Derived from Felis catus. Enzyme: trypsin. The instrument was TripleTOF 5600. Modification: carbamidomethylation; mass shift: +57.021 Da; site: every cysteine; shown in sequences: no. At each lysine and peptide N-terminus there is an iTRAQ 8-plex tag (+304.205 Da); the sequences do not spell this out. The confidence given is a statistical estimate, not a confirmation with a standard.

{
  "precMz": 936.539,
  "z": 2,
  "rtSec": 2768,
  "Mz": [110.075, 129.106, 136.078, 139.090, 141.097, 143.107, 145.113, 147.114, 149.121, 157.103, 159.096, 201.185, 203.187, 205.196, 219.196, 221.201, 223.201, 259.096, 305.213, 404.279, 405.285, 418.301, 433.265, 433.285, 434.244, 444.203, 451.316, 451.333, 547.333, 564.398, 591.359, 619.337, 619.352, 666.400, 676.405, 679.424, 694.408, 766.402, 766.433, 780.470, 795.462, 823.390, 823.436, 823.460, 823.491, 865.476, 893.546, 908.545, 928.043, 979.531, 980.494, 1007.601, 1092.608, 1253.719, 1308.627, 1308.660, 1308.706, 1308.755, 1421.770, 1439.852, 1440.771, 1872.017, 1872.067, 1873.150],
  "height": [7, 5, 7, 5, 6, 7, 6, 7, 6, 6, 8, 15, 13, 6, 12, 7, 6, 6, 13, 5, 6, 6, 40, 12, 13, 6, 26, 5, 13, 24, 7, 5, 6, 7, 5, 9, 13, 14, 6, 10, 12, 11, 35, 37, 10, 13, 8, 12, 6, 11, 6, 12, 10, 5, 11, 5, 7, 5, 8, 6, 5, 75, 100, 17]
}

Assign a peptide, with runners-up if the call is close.
QWFVNITDIK
Confidence: 99%
Alternatives: none

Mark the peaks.
y1 451.316
y2 564.398
y3 679.424
y4 780.470
y5 893.546
y6 1007.601
y8 1253.719
b1 433.265
b2 619.352
b3 766.433
b4 865.476
b5 979.531
b6 1092.608
b8 1308.706
b9 1421.770
a2 591.359
precursor-NH3++ 928.043
precursor 1872.067
int. NITD 444.203
whole tag 305.213